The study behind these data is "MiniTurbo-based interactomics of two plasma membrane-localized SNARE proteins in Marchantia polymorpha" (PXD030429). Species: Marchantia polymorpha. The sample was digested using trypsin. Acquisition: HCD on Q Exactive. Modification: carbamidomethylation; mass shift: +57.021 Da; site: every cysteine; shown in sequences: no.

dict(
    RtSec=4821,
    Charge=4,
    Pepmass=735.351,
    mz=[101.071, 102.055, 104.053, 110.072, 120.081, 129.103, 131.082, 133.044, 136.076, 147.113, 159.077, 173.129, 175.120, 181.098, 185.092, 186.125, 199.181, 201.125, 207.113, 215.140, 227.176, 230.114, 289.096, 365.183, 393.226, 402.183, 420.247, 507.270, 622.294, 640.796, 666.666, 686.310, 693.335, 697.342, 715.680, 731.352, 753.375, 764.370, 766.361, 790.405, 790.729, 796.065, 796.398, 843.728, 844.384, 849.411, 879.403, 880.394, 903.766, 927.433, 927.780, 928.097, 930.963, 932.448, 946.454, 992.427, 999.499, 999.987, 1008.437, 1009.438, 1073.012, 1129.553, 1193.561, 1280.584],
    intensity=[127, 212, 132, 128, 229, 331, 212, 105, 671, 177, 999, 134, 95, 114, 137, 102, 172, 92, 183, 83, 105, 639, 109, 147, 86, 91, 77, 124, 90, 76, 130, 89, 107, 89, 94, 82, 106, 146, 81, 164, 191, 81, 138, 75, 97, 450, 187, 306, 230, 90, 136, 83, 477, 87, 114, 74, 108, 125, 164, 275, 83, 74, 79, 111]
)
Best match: TGAYCQLFHPEQLISGKEDAAN[+0.9840]NFAR - fairly high; or TGAYCQLFHPEQLISGKEDAANN[+0.9840]FAR - very low
The doubt is over which residue is modified.
Chemical formula: C128H192N36O42S
Explained intensity: 70%
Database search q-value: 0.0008
Organism: Marchantia polymorpha
Measured neutral mass: 2937.375 Da
Ions assigned for the leading candidate: 101.071 Imm-Q, 102.055 Imm-E, 110.072 Imm-H, 120.081 Imm-F, 131.082 a(2), 133.044 Imm-C(cam), 136.076 Imm-Y, 159.077 b(2), 173.129 IS-CO internal, 175.120 y(1), 186.125 GK internal, 199.181 LI-CO internal, 201.125 IS internal, 227.176 LI internal, 230.114 b(3), 289.096 CQ internal, 393.226 y(3), 402.183 CQL internal, 507.270 y(4), 622.294 y(5), 640.796 y(12)++, 666.666 y(18)+++, 693.335 y(6), 697.342 y(13)++, 715.680 y(19)+++, 753.375 y(20)+++, 764.370 y(7), 796.065 y(21)+++, 796.398 y(21)+++ 13C, 849.411 y(22)+++, 879.403 y(8), 903.766 y(23)+++, 927.433 y(24)+++, 930.963 y(17)++, 946.454 y(25)+++, 999.499 y(18)++, 1008.437 y(9), 1073.012 y(19)++, 1129.553 y(20)++, 1193.561 y(11), 1280.584 y(12)